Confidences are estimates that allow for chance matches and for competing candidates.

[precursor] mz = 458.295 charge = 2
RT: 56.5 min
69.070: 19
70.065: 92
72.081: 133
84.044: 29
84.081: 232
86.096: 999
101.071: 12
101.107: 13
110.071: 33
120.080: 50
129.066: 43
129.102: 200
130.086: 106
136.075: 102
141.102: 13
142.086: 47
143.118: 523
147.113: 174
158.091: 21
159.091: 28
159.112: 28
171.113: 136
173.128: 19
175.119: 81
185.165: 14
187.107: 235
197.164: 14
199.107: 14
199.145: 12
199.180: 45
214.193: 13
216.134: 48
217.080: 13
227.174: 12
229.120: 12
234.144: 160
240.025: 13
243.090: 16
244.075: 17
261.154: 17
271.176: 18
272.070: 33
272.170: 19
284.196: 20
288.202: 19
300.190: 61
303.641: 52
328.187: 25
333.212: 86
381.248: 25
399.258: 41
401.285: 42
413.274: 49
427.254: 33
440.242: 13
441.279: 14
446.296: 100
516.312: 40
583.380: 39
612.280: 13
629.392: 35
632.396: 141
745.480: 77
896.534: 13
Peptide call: GLIK(+58.01)LVSK [medium]
Measured neutral mass: 914.575 Da
Assigned peaks: 72.08 [Imm-V]; 84.08 [Imm-K-NH3]; 86.10 [Imm-L/I]; 101.11 [Imm-K]; 129.10 [y1-H2O]; 130.09 [y1-NH3]; 143.12 [a2]; 147.11 [y1]; 159.11 [int. VS-CO]; 171.11 [b2]; 187.11 [int. VS]; 199.18 [int. LI-CO]; 216.13 [y2-H2O]; 227.17 [int. LI]; 234.14 [y2]; 284.20 [b3]; 300.19 [int. IK(+58.01)]; 333.21 [y3]; 399.26 [int. K(+58.01)LV]; 413.27 [int. LIK(+58.01)]; 446.30 [y4]; 583.38 [b5]; 632.40 [y5]; 745.48 [y6]

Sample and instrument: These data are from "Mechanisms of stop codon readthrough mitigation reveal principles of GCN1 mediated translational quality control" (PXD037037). The study covers Caenorhabditis elegans and Homo sapiens. The digest was prepared with trypsin. These are HCD spectra acquired on Q Exactive HF.